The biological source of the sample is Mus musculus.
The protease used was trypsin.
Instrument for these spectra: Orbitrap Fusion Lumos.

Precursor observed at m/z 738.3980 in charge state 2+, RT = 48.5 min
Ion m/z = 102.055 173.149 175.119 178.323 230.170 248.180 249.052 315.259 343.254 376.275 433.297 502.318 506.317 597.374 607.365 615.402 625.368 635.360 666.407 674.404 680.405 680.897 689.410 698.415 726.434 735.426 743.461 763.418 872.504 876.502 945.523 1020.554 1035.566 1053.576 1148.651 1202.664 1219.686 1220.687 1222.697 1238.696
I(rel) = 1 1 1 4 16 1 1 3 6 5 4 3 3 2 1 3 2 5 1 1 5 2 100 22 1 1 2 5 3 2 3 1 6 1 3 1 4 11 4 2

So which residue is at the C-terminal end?
It is lysine (K).

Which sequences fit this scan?
1) [TMT6plex]-LYEQLS[Phospho]GK[TMT6plex] (0.99)

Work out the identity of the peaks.
imm. E 102.055
tag ion 230.170
a1 315.259
b1 343.254
y1 376.275
y2 433.297
y3-H3PO4 502.318
b2 506.317
a3 607.365
y4-H3PO4 615.402
b3 635.360
p-H3PO4^2+ 689.410
a4 735.426
y5-H3PO4 743.461
b4 763.418
y6-H3PO4 872.504
b5 876.502
b6-H3PO4 945.523
y7-H3PO4 1035.566

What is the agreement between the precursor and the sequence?
The error is -1.6 ppm relative to the theoretical m/z of 738.3992.

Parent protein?
Phosphatidylethanolamine-binding protein 1 (Pebp1, P70296), residues 180 to 187.